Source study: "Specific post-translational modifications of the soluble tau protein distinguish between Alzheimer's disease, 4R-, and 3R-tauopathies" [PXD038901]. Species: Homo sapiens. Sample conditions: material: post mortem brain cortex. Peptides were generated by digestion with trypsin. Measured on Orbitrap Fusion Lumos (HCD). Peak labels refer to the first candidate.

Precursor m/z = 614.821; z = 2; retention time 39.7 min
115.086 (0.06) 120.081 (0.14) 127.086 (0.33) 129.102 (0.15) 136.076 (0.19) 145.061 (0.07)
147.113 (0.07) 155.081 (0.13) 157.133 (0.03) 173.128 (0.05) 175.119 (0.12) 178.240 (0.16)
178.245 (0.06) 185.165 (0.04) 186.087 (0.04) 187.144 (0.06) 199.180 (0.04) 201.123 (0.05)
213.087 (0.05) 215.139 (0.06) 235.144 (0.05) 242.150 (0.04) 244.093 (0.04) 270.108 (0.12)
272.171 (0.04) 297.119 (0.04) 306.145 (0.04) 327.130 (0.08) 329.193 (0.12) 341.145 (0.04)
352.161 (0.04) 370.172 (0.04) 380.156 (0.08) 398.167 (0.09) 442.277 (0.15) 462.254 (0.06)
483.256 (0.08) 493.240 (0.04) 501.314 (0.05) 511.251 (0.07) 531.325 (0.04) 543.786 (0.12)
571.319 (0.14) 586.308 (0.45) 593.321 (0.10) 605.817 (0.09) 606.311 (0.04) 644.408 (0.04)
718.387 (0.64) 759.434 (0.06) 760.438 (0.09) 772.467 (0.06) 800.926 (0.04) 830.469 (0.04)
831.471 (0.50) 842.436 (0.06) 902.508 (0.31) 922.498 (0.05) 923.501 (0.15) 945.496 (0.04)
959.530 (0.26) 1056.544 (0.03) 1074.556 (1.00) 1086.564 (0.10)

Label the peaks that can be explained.
m/z 175.119: y1
m/z 272.171: y2
m/z 329.193: y3
m/z 442.277: y4
m/z 571.319: y5
m/z 718.387: y6
m/z 831.471: y7
m/z 902.508: y8
m/z 959.530: y9
m/z 1074.556: y10
m/z 586.308: y11²⁺
m/z 155.081: b2
m/z 270.108: b3
m/z 327.130: b4
m/z 398.167: b5
m/z 511.251: b6
m/z 1056.544: y10-H2O
m/z 380.156: b5-H2O
m/z 493.240: b6-H2O
m/z 127.086: a2
m/z 370.172: a5
m/z 483.256: a6
m/z 605.817: precursor-H2O²⁺
m/z 606.311: precursor-NH3²⁺
m/z 213.087: internal PN[Deamidated]
m/z 242.150: internal GAI
m/z 244.093: internal N[Deamidated]GA
m/z 341.145: internal PN[Deamidated]GA
m/z 120.081: immonium F

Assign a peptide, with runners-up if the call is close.
GPN[Deamidated]GAIFELGPR - 0.99

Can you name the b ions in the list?
b2, b3, b4, b5 and b6.